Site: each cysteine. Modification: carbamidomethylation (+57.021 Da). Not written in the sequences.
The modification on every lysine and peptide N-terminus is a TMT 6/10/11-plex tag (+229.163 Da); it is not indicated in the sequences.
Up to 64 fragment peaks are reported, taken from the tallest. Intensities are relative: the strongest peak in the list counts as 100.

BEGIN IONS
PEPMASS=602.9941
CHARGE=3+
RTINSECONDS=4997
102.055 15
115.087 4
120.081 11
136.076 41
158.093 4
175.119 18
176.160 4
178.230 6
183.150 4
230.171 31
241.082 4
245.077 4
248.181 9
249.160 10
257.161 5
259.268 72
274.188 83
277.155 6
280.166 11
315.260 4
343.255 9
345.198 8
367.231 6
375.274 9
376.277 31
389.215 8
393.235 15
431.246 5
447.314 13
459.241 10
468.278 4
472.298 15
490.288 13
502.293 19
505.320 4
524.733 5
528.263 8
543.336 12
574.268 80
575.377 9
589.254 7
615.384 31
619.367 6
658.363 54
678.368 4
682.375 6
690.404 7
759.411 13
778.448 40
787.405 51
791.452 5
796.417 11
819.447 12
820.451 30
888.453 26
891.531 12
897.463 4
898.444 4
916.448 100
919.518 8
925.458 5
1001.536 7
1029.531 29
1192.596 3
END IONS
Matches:
* IEADEELYLIDVR 0.99
Modified residues: only the fixed ones
Chemical formula: C78[13C]4H132N17[15N]O27
Calculated mass: 1805.9614 Da
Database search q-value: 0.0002
From protein: Putative sulfurtransferase YtwF (ytwF, O32072)
Residues: 15-27
Organism: Bacillus subtilis
Measured neutral mass: 1805.960 Da
Order not shown by the fragments: none
Annotation: 102.055 (Imm-E) | 136.076 (Imm-Y) | 158.093 (y1-NH3) | 175.119 (y1) | 230.171 (cleaved tag) | 245.077 (int DE) | 249.160 (int LY-CO) | 257.161 (y2-NH3) | 274.188 (y2) | 277.155 (int LY) | 315.260 (a1) | 343.255 (b1) | 389.215 (y3) | 472.298 (b2) | 543.336 (b3) | 615.384 (y5) | 658.363 (b4) | 759.411 (a5) | 778.448 (y6) | 787.405 (b5) | 888.453 (a6) | 891.531 (y7) | 898.444 (b6-H2O) | 916.448 (b6) | 1001.536 (a7) | 1029.531 (b7) | 1192.596 (b8)

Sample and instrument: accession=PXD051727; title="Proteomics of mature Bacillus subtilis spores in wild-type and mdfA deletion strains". The sample was taken from Bacillus subtilis PY79. The sample: strain: PY79; material: mature spores; extract: high pH reversed-phase peptide fraction; fraction: 1. Digestion: trypsin. Source instrument: Orbitrap Fusion.